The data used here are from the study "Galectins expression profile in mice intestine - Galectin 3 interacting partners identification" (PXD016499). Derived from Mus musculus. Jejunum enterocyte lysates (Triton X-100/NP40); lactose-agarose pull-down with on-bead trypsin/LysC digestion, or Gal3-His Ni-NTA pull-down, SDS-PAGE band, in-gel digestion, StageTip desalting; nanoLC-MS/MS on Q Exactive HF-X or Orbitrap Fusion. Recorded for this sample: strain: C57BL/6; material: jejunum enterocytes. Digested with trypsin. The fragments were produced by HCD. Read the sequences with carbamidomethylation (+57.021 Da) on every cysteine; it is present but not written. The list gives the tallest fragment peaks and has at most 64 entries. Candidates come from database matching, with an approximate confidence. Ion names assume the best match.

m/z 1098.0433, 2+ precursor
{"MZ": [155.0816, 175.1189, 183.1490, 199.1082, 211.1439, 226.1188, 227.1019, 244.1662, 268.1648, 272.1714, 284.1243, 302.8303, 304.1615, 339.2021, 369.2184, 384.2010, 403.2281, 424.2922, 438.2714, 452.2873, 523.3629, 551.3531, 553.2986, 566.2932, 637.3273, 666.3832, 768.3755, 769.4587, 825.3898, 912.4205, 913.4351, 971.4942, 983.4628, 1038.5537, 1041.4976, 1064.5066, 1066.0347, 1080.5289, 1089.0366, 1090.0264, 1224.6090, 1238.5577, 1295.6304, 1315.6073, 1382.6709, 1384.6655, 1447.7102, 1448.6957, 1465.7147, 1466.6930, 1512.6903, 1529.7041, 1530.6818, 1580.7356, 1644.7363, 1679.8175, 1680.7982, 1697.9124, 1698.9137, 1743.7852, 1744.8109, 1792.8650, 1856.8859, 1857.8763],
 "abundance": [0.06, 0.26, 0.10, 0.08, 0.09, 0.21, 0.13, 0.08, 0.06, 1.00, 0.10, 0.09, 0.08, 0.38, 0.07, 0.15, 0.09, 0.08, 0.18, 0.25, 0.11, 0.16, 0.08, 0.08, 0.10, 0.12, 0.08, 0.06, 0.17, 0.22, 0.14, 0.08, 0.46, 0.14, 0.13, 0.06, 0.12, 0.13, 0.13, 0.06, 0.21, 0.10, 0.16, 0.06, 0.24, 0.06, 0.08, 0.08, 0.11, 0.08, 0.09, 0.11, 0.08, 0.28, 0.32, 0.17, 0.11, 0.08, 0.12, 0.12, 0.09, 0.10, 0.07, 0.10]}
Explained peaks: 175.1189 is y1; 304.1615 is y2; 403.2281 is y3; 566.2932 is y4; 637.3273 is y5; 768.3755 is y6; 825.3898 is y7; 912.4205 is y8; 983.4628 is y9; 1224.6090 is y11; 1295.6304 is y12; 1382.6709 is y13; 1529.7041 is y14; 1644.7363 is y15; 1743.7852 is y16; 1856.8859 is y17; 1041.4976 is y19++; 211.1439 is b2; 339.2021 is b3; 452.2873 is b4; 551.3531 is b5; 666.3832 is b6; 971.4942 is b9; 1792.8650 is b17; 1465.7147 is y14-CH4SO; 1512.6903 is y14-NH3; 1580.7356 is y15-CH4SO; 183.1490 is a2; 424.2922 is a4; 523.3629 is a5; 1089.0366 is p-H2O++; 226.1188 is internal PQ; 438.2714 is internal PQLV; 553.2986 is internal PQLVD; 1857.8763 is y17 iso1
Putative IDs:
#1 LPQLVDM[Oxidation]SAQIASGMAYVER (0.99)
Modified residues: oxidation on M7; Chemical formula: C94H155N25O31S2; Monoisotopic mass: 2194.0762 Da; Error: -1.9 ppm; Backbone bonds with an ion: 18 of 19; Protein's organism: Mus musculus; Residues whose order the peaks leave open: Q10-I11